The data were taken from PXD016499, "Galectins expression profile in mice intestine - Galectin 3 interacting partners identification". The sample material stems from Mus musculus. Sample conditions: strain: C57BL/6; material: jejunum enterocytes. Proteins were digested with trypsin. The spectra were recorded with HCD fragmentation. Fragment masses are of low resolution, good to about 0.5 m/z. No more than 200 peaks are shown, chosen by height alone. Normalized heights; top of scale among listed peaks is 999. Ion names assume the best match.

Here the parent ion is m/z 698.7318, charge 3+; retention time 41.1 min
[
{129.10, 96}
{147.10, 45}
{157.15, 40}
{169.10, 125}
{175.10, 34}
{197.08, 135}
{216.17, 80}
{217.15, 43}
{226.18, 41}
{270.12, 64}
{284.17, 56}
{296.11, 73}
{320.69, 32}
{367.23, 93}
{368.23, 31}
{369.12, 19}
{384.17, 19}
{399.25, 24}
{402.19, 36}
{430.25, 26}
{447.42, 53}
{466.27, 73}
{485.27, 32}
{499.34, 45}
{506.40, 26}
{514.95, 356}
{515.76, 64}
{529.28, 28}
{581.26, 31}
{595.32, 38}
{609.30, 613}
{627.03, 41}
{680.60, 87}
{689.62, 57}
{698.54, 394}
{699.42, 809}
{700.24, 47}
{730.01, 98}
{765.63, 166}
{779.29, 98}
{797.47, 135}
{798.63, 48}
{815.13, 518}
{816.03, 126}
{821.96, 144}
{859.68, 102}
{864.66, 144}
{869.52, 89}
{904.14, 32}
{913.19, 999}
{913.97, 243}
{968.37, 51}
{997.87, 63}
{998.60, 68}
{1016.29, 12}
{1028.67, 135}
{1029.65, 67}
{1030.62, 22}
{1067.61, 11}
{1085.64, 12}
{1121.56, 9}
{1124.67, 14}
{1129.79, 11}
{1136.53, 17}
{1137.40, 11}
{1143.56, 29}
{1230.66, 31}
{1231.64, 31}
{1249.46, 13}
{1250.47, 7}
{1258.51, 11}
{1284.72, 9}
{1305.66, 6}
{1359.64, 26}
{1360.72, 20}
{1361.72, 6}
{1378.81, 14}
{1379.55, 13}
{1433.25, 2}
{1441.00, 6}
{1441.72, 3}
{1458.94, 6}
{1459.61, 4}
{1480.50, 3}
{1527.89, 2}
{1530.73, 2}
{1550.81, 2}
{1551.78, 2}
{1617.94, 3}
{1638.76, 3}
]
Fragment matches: a2 or y1-18 at 129.10 | y1 at 147.10 | b2 at 157.15 | b3 at 270.12 | b4 at 367.23 | b4 isotope at 368.23 | y7^2+ at 402.19 | y4-17 at 430.25 | y4 at 447.42 | b5 at 466.27 | y9^2+ at 514.95 | y17^3+ at 609.30 | y12^2+ at 680.60 | y13^2+ at 730.01 | y14^2+ at 765.63 | y15^2+ at 815.13 | y16^2+ or b9 at 864.66 | y17-18^2+ at 904.14 | y17^2+ at 913.19 | y9 at 1028.67 | y9 isotope at 1029.65 | y10 at 1143.56 | y11 at 1230.66 | y12 at 1359.64 | y12 isotope at 1360.72
Best hit: VGIPVVAVESDPKQLDTAKK (confidence 0.99)
PTMs: none
Monoisotopic mass: 2093.1732 Da
Matched intensity: 51%
Bonds covered: 13 of 19
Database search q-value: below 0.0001
Protein match: Peroxisomal bifunctional enzyme (Ehhadh, Q9DBM2)
Observed mass: 2093.174 Da